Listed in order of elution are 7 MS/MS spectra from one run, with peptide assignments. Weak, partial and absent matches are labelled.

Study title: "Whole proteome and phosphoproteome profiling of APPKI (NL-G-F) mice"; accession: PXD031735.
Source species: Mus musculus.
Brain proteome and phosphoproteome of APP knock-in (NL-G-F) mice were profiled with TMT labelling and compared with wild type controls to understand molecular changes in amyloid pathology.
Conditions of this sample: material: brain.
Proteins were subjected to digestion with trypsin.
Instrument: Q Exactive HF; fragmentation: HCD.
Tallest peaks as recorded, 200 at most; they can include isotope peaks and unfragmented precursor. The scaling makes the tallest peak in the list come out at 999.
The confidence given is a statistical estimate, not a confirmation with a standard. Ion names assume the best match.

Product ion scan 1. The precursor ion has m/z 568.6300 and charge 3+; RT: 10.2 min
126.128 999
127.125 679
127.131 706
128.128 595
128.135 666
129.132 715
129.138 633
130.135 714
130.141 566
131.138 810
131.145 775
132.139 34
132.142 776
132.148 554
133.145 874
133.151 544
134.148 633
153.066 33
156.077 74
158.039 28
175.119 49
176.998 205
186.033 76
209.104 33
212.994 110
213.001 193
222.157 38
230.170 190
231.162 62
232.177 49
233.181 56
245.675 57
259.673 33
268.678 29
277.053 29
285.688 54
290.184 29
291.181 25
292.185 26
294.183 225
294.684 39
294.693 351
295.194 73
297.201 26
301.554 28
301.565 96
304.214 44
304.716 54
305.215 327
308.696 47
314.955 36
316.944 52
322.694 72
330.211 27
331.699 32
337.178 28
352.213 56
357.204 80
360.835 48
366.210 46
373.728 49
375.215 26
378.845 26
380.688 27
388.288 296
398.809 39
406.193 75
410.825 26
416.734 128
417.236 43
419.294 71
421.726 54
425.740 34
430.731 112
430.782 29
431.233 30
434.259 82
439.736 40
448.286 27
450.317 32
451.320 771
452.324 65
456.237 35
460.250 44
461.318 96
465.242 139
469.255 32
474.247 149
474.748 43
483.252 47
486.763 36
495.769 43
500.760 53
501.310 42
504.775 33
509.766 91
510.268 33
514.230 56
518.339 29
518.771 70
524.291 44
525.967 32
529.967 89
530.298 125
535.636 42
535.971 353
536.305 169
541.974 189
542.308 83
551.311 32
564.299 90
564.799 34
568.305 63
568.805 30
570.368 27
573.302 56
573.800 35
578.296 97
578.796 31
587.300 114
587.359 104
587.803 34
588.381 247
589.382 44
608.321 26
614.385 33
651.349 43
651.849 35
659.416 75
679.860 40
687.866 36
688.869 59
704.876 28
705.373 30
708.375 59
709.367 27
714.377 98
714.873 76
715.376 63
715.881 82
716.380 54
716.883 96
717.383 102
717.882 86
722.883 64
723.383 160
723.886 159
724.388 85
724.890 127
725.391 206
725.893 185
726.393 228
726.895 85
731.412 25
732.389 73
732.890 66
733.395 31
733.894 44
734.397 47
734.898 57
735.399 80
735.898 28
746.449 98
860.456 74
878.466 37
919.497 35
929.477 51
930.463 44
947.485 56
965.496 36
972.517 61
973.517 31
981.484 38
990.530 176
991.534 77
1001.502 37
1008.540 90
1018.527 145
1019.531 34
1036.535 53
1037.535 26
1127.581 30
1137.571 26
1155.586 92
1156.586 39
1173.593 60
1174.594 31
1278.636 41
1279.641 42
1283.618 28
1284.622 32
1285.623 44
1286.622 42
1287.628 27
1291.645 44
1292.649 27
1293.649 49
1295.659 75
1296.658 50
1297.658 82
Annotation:
  126.128 reporter
  127.125 reporter
  127.131 reporter
  128.128 reporter
  128.135 reporter
  129.132 reporter
  129.138 reporter
  130.135 reporter
  130.141 reporter
  131.138 reporter
  131.145 reporter
  132.139 reporter
  132.142 reporter
  132.148 reporter
  133.145 reporter
  133.151 reporter
  134.148 reporter
  231.162 b_1²⁺
  259.673 b_2²⁺
  294.183 b_3-H3PO4²⁺
  294.684 b_3-H3PO4²⁺ 13C
  294.693 y_2²⁺
  295.194 y_2²⁺ 13C
  305.215 tag ion
  322.694 b_4-H3PO4²⁺
  330.211 y_3²⁺
  366.210 b_5-H3PO4²⁺
  373.728 y_4²⁺
  406.193 b_5-H2O²⁺
  430.731 b_6-H3PO4²⁺
  431.233 b_6-H3PO4²⁺ 13C
  451.320 y_1
  452.324 y_1 13C
  461.318 b_1
  474.247 b_7-H3PO4²⁺
  474.748 b_7-H3PO4²⁺ 13C
  501.310 b_2-NH3
  509.766 b_8-H3PO4²⁺
  510.268 b_8-H3PO4²⁺ 13C
  514.230 b_7-H2O²⁺
  518.339 b_2
  535.971 p-H3PO4³⁺
  536.305 p-H3PO4³⁺ 13C
  570.368 y_2-H2O
  573.302 y_9-H3PO4²⁺
  573.800 y_9-H3PO4²⁺ 13C
  578.296 b_9-H3PO4²⁺
  578.796 b_9-H3PO4²⁺ 13C
  587.359 b_3-H3PO4
  588.381 y_2
  589.382 y_2 13C
  659.416 y_3
  731.412 b_5-H3PO4
  746.449 y_4
  860.456 b_6-H3PO4
  947.485 b_7-H3PO4
  1018.527 b_8-H3PO4
  1019.531 b_8-H3PO4 13C
  1155.586 b_9-H3PO4
  1156.586 b_9-H3PO4 13C
Top hit: [+304.2071]-RGS[+79.9663]GSESAHK[+304.2071]
Confidence in the match: very high
Modified residues: a TMTpro tag on the N-terminus, phosphorylation on S3 and a TMTpro tag on K10
Intensity explained: 64%
Cleavages seen: 6 of 9

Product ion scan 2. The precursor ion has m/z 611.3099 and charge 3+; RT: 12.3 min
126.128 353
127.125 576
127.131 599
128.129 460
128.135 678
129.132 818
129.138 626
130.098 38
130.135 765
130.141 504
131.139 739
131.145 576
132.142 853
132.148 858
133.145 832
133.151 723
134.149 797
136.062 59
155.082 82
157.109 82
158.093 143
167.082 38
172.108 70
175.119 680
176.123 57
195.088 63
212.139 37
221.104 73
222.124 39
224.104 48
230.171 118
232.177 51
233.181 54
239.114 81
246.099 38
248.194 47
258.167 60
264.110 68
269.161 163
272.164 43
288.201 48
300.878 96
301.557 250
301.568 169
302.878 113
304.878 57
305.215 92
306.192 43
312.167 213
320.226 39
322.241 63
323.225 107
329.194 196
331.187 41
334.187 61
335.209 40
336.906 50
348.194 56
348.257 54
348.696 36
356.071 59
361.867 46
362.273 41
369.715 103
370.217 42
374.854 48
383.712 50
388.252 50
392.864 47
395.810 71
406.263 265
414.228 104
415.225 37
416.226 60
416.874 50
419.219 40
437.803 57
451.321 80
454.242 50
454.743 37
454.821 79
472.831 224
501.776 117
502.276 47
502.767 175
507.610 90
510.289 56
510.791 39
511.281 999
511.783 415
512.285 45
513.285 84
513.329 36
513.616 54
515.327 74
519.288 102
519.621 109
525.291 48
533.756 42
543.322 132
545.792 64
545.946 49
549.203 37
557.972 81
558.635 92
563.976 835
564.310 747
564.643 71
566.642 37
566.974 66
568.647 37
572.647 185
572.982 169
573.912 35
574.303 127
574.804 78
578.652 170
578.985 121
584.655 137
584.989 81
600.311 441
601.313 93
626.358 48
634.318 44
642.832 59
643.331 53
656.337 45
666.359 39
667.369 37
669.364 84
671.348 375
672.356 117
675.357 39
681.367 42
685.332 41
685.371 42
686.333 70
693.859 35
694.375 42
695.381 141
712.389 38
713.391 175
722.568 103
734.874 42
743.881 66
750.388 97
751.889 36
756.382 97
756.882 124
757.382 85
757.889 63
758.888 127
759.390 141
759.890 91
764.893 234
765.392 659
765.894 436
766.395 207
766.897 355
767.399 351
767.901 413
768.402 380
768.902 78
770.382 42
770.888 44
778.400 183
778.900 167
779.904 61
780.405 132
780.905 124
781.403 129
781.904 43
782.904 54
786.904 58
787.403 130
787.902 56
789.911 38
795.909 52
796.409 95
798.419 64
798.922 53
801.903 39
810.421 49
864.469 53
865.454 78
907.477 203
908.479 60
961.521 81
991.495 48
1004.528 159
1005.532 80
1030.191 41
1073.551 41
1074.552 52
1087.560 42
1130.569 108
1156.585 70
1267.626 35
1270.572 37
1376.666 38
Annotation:
  126.128 reporter
  127.125 reporter
  127.131 reporter
  128.129 reporter
  128.135 reporter
  129.132 reporter
  129.138 reporter
  130.135 reporter
  130.141 reporter
  131.139 reporter
  131.145 reporter
  132.142 reporter
  132.148 reporter
  133.145 reporter
  133.151 reporter
  134.149 reporter
  157.109 y_1-H2O
  158.093 y_1-NH3
  175.119 y_1
  176.123 y_1 13C
  272.164 b_2²⁺
  305.215 tag ion
  312.167 y_3-NH3
  329.194 y_3
  406.263 b_1
  414.228 y_8²⁺
  416.226 y_4
  454.242 y_9-NH3²⁺
  454.743 y_9-NH3²⁺ 13C
  502.767 y_10-NH3²⁺
  511.281 y_10²⁺
  511.783 y_10²⁺ 13C
  512.285 y_10²⁺ 13C2
  515.327 a_2
  543.322 b_2
  545.792 y_11-H3PO4²⁺
  578.652 p-H3PO4³⁺
  578.985 p-H3PO4³⁺ 13C
  600.311 y_6
  601.313 y_6 13C
  626.358 b_3-H2O
  656.337 b_9-H2O²⁺
  671.348 y_7
  672.356 y_7 13C
  713.391 b_4-H3PO4
  810.421 y_8-NH3
  907.477 y_9-NH3
  908.479 y_9-NH3 13C
  1004.528 y_10-NH3
  1005.532 y_10-NH3 13C
Top hit: [+304.2071]-THTS[+79.9663]PPRAPSSPGR
Confidence in the match: high
Other possibilities: [+304.2071]-THT[+79.9663]SPPRAPSSPGR, very low
Localization is not certain.
Modified residues: a TMTpro tag on the N-terminus and phosphorylation on S4
Intensity explained: 53%
Cleavages seen: 9 of 13

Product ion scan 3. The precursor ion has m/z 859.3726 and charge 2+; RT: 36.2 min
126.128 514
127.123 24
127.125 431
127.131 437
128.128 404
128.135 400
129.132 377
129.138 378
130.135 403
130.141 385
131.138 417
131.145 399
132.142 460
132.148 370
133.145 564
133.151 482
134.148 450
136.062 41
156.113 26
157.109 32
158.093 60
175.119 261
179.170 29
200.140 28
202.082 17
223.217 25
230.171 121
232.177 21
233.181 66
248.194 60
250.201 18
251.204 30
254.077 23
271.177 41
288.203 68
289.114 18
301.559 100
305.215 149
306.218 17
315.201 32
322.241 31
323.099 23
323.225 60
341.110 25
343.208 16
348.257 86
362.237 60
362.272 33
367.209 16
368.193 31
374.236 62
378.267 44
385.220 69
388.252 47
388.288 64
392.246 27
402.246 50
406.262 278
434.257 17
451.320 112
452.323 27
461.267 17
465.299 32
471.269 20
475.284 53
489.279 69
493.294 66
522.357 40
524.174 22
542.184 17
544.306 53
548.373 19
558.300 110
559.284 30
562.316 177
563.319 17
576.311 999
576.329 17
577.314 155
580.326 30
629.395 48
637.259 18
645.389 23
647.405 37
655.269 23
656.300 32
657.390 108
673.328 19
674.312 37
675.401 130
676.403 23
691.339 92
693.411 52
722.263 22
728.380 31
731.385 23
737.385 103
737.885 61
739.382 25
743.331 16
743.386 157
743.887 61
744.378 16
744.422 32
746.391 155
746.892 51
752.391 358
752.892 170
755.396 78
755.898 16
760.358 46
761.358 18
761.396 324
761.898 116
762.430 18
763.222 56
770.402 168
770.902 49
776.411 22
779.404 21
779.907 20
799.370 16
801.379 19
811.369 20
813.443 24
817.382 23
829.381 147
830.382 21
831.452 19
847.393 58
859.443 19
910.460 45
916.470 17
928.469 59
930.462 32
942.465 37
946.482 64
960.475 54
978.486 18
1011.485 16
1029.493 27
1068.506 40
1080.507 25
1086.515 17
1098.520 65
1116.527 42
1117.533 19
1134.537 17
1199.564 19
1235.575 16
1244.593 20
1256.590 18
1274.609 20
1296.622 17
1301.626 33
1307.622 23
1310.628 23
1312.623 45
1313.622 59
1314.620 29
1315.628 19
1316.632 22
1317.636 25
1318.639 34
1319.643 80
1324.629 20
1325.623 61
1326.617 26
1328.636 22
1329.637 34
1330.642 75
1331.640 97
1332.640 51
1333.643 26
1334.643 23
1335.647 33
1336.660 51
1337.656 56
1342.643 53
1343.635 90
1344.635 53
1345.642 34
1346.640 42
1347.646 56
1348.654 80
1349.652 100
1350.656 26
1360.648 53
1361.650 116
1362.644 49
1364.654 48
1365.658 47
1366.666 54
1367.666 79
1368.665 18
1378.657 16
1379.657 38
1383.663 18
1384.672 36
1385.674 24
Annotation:
  126.128 reporter
  127.123 reporter
  127.125 reporter
  127.131 reporter
  128.128 reporter
  128.135 reporter
  129.132 reporter
  129.138 reporter
  130.135 reporter
  130.141 reporter
  131.138 reporter
  131.145 reporter
  132.142 reporter
  132.148 reporter
  133.145 reporter
  133.151 reporter
  134.148 reporter
  157.109 y_1-H2O
  158.093 y_1-NH3
  175.119 y_1
  271.177 y_2-NH3
  288.203 y_2
  289.114 internal SSN
  305.215 tag ion
  306.218 tag ion 13C
  378.267 a_1
  385.220 y_3-NH3
  402.246 y_3
  406.262 b_1
  465.299 a_2
  471.269 y_4-H2O
  475.284 b_2-H2O
  489.279 y_4
  493.294 b_2
  558.300 y_5-H2O
  559.284 y_5-NH3
  562.316 b_3-H3PO4
  563.319 b_3-H3PO4 13C
  576.311 y_5
  577.314 y_5 13C
  673.328 y_6-H2O
  674.312 y_6-NH3
  675.401 b_4-H3PO4
  676.403 b_4-H3PO4 13C
  691.339 y_6
  760.358 y_7-H3PO4
  761.358 y_7-H3PO4 13C
  762.430 b_5-H3PO4
  847.393 y_8-H3PO4
  960.475 y_9-H3PO4
Top hit: [+304.2071]-TSS[+79.9663]LSS[+79.9663]DSSNLR
Confidence in the match: moderate
Other possibilities: [+304.2071]-TSS[+79.9663]LS[+79.9663]SDSSNLR, very low; [+304.2071]-TSSLS[+79.9663]S[+79.9663]DSSNLR, very low
Localization is not certain.

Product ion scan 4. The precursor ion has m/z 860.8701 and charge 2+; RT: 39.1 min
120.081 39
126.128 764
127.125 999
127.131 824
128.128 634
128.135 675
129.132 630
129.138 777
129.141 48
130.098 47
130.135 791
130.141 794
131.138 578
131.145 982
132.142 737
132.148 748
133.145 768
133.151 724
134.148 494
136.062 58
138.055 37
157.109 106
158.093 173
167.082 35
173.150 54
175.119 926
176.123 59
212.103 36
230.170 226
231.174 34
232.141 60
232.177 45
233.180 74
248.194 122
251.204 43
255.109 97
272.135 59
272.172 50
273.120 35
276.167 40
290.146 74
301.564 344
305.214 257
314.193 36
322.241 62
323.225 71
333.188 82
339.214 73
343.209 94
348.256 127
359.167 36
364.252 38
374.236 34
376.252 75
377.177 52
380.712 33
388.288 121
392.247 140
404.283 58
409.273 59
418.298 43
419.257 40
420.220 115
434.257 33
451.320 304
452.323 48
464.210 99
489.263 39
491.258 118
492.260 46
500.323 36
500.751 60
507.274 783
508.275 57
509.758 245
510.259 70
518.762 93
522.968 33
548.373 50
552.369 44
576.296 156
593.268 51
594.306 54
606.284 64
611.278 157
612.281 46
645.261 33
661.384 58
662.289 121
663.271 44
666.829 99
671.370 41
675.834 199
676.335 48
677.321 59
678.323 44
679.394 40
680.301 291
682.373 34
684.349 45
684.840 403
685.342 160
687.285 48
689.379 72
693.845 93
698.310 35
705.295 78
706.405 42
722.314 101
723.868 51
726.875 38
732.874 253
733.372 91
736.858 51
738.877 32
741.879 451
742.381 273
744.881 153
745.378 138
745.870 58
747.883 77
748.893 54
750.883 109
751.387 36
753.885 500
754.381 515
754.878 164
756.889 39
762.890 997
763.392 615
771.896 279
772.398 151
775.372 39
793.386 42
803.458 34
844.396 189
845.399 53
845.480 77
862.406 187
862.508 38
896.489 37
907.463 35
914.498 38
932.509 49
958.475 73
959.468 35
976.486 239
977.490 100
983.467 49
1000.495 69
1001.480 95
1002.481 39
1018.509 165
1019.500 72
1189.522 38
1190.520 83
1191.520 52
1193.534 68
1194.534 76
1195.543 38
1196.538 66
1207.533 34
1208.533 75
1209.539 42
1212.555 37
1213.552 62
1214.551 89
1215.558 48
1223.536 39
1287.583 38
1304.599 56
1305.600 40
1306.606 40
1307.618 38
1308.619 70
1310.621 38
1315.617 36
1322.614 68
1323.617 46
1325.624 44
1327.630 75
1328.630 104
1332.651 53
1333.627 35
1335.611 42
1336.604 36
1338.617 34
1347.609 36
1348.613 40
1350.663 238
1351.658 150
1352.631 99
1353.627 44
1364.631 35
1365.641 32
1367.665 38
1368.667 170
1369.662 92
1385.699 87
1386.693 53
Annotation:
  120.081 immonium F
  126.128 reporter
  127.125 reporter
  127.131 reporter
  128.128 reporter
  128.135 reporter
  129.132 reporter
  129.138 reporter
  129.141 reporter
  130.135 reporter
  130.141 reporter
  131.138 reporter
  131.145 reporter
  132.142 reporter
  132.148 reporter
  133.145 reporter
  133.151 reporter
  134.148 reporter
  157.109 y_1-H2O
  158.093 y_1-NH3
  175.119 y_1
  176.123 y_1 13C
  272.135 y_2-H2O
  273.120 y_2-NH3
  290.146 y_2
  305.214 tag ion
  359.167 y_3-H2O
  364.252 a_1
  377.177 y_3
  392.247 b_1
  464.210 y_4
  489.263 b_2-H2O
  507.274 b_2
  508.275 b_2 13C
  576.296 b_3-H3PO4
  593.268 y_5-H2O
  611.278 y_5
  612.281 y_5 13C
  680.301 y_6-H3PO4
  689.379 b_4-H3PO4
  845.480 b_5-H3PO4
Top hit: [+304.2071]-SDS[+79.9663]LRS[+79.9663]FSSDR
Confidence in the match: high
Modified residues: a TMTpro tag on the N-terminus, phosphorylation on S3 and phosphorylation on S6
Intensity explained: 51%
Cleavages seen: 7 of 10

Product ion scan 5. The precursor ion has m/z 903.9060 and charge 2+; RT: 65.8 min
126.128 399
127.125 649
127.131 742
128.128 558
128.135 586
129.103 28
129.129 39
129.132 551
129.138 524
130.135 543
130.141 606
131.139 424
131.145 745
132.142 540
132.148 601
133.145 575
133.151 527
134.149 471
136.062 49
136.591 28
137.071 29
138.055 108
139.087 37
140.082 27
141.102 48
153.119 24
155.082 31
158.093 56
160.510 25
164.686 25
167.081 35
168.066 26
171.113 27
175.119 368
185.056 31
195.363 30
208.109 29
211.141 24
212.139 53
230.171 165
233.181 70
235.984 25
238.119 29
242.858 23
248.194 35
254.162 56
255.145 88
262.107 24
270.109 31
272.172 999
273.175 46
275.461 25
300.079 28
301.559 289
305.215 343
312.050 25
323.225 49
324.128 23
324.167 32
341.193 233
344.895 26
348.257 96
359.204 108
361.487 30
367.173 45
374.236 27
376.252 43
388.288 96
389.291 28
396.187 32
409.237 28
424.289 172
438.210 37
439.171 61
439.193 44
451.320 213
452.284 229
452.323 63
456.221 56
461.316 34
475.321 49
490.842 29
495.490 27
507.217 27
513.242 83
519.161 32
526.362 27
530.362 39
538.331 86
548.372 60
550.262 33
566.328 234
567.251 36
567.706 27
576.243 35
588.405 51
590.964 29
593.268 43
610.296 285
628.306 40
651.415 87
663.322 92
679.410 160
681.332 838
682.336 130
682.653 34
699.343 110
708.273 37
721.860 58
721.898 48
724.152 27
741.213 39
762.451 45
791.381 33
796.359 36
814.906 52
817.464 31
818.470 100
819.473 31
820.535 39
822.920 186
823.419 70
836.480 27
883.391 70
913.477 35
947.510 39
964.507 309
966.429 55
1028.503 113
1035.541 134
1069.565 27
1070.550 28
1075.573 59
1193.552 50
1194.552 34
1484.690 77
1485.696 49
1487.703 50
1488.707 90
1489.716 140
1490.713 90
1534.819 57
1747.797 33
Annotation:
  126.128 reporter
  127.125 reporter
  127.131 reporter
  128.128 reporter
  128.135 reporter
  129.129 reporter
  129.132 reporter
  129.138 reporter
  130.135 reporter
  130.141 reporter
  131.139 reporter
  131.145 reporter
  132.142 reporter
  132.148 reporter
  133.145 reporter
  133.151 reporter
  134.149 reporter
  155.082 internal PG
  158.093 y_1-NH3
  175.119 y_1
  254.162 y_2-H2O
  255.145 y_2-NH3
  270.109 internal PGD
  272.172 y_2
  273.175 y_2 13C
  305.215 tag ion
  341.193 y_3-H3PO4
  424.289 a_1
  439.171 y_3
  452.284 b_1
  456.221 y_4-H3PO4
  513.242 y_5-H3PO4
  538.331 a_2
  566.328 b_2
  610.296 y_6-H3PO4
  651.415 a_3
  679.410 b_3
  681.332 y_7-H3PO4
  682.336 y_7-H3PO4 13C
  708.273 y_6
  762.451 b_4-CH4SO
  796.359 y_8-H3PO4
  883.391 y_9-H3PO4
  913.477 b_5
  964.507 b_6-CH4SO
  1028.503 b_6
  1035.541 b_7-CH4SO
Top hit: [+304.2071]-FNLM[+15.9949]SDAPGDS[+79.9663]PR
Confidence in the match: very high
Modified residues: a TMTpro tag on the N-terminus, oxidation on M4 and phosphorylation on S11
Intensity explained: 75%
Cleavages seen: 9 of 12

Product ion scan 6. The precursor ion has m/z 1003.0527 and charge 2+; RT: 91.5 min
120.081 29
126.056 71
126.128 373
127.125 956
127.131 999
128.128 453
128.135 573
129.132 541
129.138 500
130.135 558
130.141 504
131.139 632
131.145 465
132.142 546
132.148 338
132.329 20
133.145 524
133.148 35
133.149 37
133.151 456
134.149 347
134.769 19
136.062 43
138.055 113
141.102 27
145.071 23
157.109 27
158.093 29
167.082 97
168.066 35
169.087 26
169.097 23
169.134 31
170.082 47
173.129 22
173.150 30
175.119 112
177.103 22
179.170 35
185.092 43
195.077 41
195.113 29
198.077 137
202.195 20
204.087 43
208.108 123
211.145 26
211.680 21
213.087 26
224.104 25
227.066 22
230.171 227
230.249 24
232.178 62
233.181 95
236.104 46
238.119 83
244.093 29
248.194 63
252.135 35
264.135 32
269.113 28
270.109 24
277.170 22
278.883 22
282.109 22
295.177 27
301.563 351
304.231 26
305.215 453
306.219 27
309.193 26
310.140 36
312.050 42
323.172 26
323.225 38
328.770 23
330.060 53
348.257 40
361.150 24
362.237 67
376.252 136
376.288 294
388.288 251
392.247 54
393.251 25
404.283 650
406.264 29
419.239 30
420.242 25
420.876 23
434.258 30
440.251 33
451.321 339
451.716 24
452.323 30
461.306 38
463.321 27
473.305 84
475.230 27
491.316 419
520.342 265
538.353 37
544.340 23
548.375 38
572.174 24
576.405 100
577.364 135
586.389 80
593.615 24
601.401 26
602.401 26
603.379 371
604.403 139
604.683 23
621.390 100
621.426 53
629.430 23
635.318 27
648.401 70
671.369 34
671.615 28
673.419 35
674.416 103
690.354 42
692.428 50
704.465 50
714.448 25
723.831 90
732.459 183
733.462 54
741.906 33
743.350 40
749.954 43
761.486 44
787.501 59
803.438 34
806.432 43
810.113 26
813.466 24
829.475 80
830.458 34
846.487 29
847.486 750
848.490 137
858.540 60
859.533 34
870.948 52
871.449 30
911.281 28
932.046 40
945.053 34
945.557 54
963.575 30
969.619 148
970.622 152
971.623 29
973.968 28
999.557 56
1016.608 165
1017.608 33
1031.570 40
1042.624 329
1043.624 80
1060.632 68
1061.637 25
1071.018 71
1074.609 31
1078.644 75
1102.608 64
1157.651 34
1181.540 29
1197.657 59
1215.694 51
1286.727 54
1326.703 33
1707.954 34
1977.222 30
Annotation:
  126.128 reporter
  127.125 reporter
  127.131 reporter
  128.128 reporter
  128.135 reporter
  129.132 reporter
  129.138 reporter
  130.135 reporter
  130.141 reporter
  131.139 reporter
  131.145 reporter
  132.142 reporter
  132.148 reporter
  133.145 reporter
  133.148 reporter
  133.149 reporter
  133.151 reporter
  134.149 reporter
  305.215 tag ion
  306.219 tag ion 13C
  376.288 a_1
  404.283 b_1
  440.251 internal PSALA
  451.321 y_1
  452.323 y_1 13C
  463.321 a_2
  473.305 b_2-H2O
  491.316 b_2
  520.342 y_2-H3PO4
  576.405 a_3
  586.389 b_3-H2O
  604.403 b_3
  621.390 y_3-H3PO4
  692.428 y_4-H3PO4
  704.465 a_4
  714.448 b_4-H2O
  732.459 b_4
  733.462 b_4 13C
  829.475 b_5-H2O
  830.458 b_5-NH3
  847.486 b_5
  848.490 b_5 13C
  963.575 y_7-H3PO4
  1031.570 b_7
  1060.632 y_8-H3PO4
  1061.637 y_8-H3PO4 13C
  1074.609 a_8
  1102.608 b_8
  1215.694 b_9
  1286.727 b_10
Top hit: [+304.2071]-VSLQDPSALATS[+79.9663]K[+304.2071]
Confidence in the match: moderate
Other possibilities: [+304.2071]-VSLQDPSALAT[+79.9663]SK[+304.2071], very low
Localization is not certain.

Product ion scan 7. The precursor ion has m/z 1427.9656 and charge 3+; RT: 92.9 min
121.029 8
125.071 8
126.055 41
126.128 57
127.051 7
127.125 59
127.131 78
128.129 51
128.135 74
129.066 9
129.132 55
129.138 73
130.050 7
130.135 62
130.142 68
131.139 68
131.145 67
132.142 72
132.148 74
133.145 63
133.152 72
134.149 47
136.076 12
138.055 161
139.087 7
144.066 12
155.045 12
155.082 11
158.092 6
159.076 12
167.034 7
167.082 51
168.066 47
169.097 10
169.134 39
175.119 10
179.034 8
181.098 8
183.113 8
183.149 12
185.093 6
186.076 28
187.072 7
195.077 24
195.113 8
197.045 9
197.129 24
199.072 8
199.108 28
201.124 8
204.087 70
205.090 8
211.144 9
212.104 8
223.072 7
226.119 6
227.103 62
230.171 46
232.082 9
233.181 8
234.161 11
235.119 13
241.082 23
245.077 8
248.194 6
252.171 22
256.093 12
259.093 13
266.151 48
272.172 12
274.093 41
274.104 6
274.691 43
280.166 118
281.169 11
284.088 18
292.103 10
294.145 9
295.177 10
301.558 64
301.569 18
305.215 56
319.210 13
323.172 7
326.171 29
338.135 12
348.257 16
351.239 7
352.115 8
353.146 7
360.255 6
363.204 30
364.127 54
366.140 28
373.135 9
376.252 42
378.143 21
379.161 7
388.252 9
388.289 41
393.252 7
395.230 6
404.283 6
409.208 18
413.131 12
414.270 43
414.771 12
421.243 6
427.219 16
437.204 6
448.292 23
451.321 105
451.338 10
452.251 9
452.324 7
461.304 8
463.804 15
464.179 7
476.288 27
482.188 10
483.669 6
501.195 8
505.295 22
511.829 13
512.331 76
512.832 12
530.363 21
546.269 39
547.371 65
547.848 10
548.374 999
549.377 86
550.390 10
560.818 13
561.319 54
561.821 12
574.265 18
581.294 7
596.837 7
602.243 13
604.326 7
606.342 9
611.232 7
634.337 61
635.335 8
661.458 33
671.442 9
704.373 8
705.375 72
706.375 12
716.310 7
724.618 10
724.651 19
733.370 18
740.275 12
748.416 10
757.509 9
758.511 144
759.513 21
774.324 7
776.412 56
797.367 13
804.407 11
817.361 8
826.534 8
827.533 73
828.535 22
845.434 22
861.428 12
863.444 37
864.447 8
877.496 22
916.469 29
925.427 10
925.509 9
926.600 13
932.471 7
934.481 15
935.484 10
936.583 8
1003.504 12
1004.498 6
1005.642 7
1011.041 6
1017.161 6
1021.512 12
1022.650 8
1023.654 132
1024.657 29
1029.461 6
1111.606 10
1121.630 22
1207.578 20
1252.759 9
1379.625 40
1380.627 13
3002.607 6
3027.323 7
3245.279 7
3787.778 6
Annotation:
  126.128 reporter
  127.125 reporter
  127.131 reporter
  128.129 reporter
  128.135 reporter
  129.066 internal GA
  129.132 reporter
  129.138 reporter
  130.135 reporter
  130.142 reporter
  131.139 reporter
  131.145 reporter
  132.142 reporter
  132.148 reporter
  133.145 reporter
  133.152 reporter
  134.149 reporter
  159.076 internal AS
  167.082 internal PS-H2O
  169.097 internal AP
  169.134 internal PV-CO
  183.113 internal VT-H2O
  183.149 internal PL-CO
  185.093 internal PS
  187.072 internal AD
  197.129 internal PV
  199.108 internal EP-CO
  201.124 internal VT
  211.144 internal PL
  226.119 internal GAP
  227.103 internal EP
  241.082 internal EE-H2O
  256.093 internal SAD-H2O
  259.093 internal EE
  274.104 internal SAD
  274.691 y_2²⁺
  305.215 tag ion
  326.171 internal PEV
  348.257 a_1
  364.127 internal PVS[+79.9663]
  376.252 b_1
  378.143 internal S[+79.9663]PL
  414.270 y_5-H3PO4²⁺
  414.771 y_5-H3PO4²⁺ 13C
  427.219 internal PEVT
  451.321 y_1
  452.324 y_1 13C
  463.804 y_6-H3PO4²⁺
  505.295 b_2
  512.331 y_7-H3PO4²⁺
  512.832 y_7-H3PO4²⁺ 13C
  530.363 y_2-H2O
  547.848 y_8-H3PO4²⁺
  548.374 y_2
  549.377 y_2 13C
  561.319 y_7²⁺
  561.821 y_7²⁺ 13C
  574.265 internal PVS[+79.9663]PL
  596.837 y_8²⁺
  606.342 a_3
  634.337 b_3
  635.335 b_3 13C
  661.458 y_3
  705.375 b_4
  706.375 b_4 13C
  748.416 a_5
  758.511 y_4
  759.513 y_4 13C
  776.412 b_5
  827.533 y_5-H3PO4
  828.535 y_5-H3PO4 13C
  845.434 b_6-H2O
  863.444 b_6
  864.447 b_6 13C
  916.469 b_7-H2O
  925.509 y_5
  926.600 y_6-H3PO4
  934.481 b_7
  935.484 b_7 13C
  1003.504 b_8-H2O
  1021.512 b_8
  1023.654 y_7-H3PO4
  1024.657 y_7-H3PO4 13C
  1121.630 y_7
  1207.578 b_10
  1252.759 y_10-H3PO4
  1379.625 b_12
  1380.627 b_12 13C
Top hit: [+304.2071]-AEEAASASADGDPSGEEEEPEVTSS[+79.9663]DTGAPVS[+79.9663]PLPK[+304.2071]
Confidence in the match: very low
Other possibilities: [+304.2071]-AEEAASASADGDPSGEEEEPEVTS[+79.9663]SDTGAPVS[+79.9663]PLPK[+304.2071], very low; [+304.2071]-AEEAASASADGDPSGEEEEPEVTSSDT[+79.9663]GAPVS[+79.9663]PLPK[+304.2071], very low; [+304.2071]-AEEAASASADGDPS[+79.9663]GEEEEPEVTSSDTGAPVS[+79.9663]PLPK[+304.2071], very low
Localization is not certain.